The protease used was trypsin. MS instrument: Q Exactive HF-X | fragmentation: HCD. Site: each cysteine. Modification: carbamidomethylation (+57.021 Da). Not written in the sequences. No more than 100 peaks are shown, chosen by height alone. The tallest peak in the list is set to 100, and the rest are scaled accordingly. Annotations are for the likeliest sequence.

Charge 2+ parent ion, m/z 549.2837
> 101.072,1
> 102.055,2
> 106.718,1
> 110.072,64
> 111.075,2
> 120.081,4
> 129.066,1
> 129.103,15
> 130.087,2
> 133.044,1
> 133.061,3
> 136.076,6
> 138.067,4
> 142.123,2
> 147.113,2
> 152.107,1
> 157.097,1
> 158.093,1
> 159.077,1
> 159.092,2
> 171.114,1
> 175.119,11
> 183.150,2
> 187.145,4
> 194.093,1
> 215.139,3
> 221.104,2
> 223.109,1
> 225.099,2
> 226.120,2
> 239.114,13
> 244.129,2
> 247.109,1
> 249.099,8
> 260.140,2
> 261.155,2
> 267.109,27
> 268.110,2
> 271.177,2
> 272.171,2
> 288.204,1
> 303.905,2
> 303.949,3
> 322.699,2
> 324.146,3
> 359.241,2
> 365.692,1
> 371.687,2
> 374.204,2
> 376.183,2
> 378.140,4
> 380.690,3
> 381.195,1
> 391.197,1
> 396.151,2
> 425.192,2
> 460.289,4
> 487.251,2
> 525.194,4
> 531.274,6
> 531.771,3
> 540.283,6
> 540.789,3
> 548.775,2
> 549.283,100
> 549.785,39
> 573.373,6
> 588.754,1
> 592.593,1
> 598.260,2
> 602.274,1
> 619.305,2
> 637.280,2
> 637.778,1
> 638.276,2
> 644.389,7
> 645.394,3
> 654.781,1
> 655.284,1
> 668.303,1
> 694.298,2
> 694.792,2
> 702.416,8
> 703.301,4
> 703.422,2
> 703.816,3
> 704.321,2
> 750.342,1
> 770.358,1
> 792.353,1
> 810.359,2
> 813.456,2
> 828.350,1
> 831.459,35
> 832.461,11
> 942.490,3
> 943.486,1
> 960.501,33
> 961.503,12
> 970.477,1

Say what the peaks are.
102.055 imm. E; 110.072 imm. H; 111.075 imm. H 13C; 158.093 y(1)-NH3; 175.119 y(1); 187.145 internal-IT-CO; 215.139 internal-IT; 239.114 a(2); 249.099 b(2)-H2O; 267.109 b(2); 268.110 b(2) 13C; 271.177 y(2)-NH3; 288.204 y(2); 359.241 y(3); 378.140 b(3)-H2O; 396.151 b(3); 460.289 y(4); 525.194 b(4); 540.283 prec-H2O 2+; 540.789 prec-H2O 2+ 13C; 549.283 prec 2+; 549.785 prec 2+ 13C; 573.373 y(5); 702.416 y(6); 703.422 y(6) 13C; 792.353 b(7)-H2O; 810.359 b(7); 831.459 y(7); 832.461 y(7) 13C; 942.490 y(8)-H2O; 943.486 y(8)-H2O 13C; 960.501 y(8); 961.503 y(8) 13C

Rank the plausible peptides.
HEEEITALR
Estimated confidence: 99%

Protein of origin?
Keratin, type I cytoskeletal 19 (Krt19, P19001), residues 221 to 229.

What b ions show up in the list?
b2, b3, b4 and b7.